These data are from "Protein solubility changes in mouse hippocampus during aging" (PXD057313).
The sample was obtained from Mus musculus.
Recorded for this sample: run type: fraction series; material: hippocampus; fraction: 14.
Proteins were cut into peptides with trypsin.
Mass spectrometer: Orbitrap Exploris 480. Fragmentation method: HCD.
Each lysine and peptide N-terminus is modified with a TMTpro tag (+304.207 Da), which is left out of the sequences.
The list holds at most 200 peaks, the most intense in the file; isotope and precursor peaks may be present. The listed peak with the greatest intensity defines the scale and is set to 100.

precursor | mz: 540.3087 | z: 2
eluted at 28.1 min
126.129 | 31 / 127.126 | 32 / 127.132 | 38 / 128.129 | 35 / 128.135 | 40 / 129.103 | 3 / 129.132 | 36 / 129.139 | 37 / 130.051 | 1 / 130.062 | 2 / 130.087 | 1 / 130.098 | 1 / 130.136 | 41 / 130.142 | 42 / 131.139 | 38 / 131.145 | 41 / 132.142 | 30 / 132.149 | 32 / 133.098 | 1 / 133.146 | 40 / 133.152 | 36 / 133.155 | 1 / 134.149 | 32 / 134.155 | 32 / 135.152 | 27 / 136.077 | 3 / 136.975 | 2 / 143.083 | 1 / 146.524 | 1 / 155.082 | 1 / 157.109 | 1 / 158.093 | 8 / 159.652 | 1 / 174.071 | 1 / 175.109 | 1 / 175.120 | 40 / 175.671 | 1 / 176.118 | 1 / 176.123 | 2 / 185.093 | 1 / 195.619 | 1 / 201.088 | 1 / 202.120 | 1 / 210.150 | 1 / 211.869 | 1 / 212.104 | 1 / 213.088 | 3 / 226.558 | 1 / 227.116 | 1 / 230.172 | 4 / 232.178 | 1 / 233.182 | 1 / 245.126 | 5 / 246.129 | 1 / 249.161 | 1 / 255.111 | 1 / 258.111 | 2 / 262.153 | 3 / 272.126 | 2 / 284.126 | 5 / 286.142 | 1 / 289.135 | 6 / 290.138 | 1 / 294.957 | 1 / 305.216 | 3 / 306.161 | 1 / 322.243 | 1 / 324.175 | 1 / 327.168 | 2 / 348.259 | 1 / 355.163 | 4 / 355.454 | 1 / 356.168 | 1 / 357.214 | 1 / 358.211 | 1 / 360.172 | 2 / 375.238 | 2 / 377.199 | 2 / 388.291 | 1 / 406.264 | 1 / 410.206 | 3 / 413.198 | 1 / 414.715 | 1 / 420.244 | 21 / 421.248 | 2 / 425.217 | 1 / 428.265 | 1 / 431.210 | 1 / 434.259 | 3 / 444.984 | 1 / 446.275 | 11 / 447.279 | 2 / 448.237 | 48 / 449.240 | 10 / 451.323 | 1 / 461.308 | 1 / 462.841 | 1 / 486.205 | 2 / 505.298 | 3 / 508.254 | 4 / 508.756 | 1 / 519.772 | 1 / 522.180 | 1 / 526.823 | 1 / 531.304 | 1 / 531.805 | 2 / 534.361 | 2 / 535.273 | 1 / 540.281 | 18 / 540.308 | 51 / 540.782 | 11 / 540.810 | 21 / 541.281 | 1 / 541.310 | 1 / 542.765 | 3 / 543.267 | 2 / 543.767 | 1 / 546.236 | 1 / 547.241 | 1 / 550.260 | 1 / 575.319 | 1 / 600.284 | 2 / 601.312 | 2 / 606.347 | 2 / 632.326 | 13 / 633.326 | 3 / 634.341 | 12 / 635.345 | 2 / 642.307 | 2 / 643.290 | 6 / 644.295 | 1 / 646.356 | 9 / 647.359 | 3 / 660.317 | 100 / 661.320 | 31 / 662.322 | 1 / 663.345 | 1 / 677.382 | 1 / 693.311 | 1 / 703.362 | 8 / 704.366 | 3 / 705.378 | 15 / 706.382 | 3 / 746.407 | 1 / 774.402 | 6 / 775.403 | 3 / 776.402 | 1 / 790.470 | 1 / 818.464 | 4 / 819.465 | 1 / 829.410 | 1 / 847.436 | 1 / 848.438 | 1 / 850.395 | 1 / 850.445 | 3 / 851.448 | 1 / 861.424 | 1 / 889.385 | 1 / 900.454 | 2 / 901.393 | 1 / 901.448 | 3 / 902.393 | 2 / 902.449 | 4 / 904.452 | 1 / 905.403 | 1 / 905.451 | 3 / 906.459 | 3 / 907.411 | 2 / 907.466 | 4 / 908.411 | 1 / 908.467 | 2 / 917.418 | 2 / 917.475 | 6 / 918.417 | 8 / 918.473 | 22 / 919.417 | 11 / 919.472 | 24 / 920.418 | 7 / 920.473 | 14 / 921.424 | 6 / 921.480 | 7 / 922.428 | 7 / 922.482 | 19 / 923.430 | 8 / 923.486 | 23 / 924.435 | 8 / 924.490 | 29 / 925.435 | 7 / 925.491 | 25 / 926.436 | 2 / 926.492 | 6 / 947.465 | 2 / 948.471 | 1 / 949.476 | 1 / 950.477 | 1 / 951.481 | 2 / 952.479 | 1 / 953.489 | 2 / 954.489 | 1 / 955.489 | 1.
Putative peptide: EAEALSR
Conf.: secure
Modified residues: only the fixed ones | Bond coverage: 6 of 6 | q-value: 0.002 | Protein: Partner of Y14 and mago (Pym1, Q8CHP5) | Taxon: Mus musculus
Fragment annotation:
126.129 → reporter
127.126 → reporter
127.132 → reporter
128.129 → reporter
128.135 → reporter
129.132 → reporter
129.139 → reporter
130.136 → reporter
130.142 → reporter
131.139 → reporter
131.145 → reporter
132.142 → reporter
132.149 → reporter
133.146 → reporter
133.152 → reporter
133.155 → reporter
134.149 → reporter
134.155 → reporter
135.152 → reporter
157.109 → y1-H2O
158.093 → y1-NH3
175.120 → y1
176.123 → y1 M+1
245.126 → y2-NH3
246.129 → y2-NH3 M+1
262.153 → y2
305.216 → tag ion
358.211 → y3-NH3
375.238 → y3
406.264 → a1
428.265 → y4-H2O
434.259 → b1
446.275 → y4
447.279 → y4 M+1
505.298 → b2
531.304 → parent-H2O^2
531.805 → parent-H2O^2 M+1
540.308 → parent^2
540.810 → parent^2 M+1
541.310 → parent^2 M+2
575.319 → y5
606.347 → a3
634.341 → b3
635.345 → b3 M+1
646.356 → y6
647.359 → y6 M+1
677.382 → a4
705.378 → b4
706.382 → b4 M+1
790.470 → a5
818.464 → b5
819.465 → b5 M+1